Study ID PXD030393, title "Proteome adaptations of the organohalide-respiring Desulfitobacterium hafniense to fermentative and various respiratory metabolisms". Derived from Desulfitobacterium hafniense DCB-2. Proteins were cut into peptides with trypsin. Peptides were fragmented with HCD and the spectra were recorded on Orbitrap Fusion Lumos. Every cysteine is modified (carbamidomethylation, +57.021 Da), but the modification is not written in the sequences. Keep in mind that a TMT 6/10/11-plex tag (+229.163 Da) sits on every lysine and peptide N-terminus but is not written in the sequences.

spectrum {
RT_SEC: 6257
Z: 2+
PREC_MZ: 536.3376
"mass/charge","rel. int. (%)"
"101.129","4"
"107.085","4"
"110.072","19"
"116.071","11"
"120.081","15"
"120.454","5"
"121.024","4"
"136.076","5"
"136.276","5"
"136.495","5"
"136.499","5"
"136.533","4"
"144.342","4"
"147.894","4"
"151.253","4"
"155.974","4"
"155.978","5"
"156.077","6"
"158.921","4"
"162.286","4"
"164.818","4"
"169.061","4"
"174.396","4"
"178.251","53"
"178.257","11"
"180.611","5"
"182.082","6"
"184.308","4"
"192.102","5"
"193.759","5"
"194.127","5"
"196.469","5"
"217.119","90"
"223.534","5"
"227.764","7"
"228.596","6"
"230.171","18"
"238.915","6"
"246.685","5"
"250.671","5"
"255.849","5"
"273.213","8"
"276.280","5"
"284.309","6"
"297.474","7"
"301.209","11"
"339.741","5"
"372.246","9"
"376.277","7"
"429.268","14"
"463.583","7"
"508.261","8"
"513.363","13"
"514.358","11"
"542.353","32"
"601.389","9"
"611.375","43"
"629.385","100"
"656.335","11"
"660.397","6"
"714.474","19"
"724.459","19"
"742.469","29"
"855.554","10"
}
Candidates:
1. AAGLSIIPT, 99%
Modifications: only the fixed ones
Theoretical neutral mass: 1070.6539 Da
Mass error: +6.3 ppm
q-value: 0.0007
Species: Desulfitobacterium hafniense
Termini: one end was not made by the enzyme
Order not fixed by the main ion series: P8-T9
Peaks accounted for:
217.12 → y2
230.17 → tag ion
273.21 → a1
301.21 → b1
372.25 → b2
429.27 → b3
514.36 → a4
542.35 → b4
601.39 → a5
611.38 → b5-H2O
629.39 → b5
714.47 → a6
724.46 → b6-H2O
742.47 → b6
855.55 → b7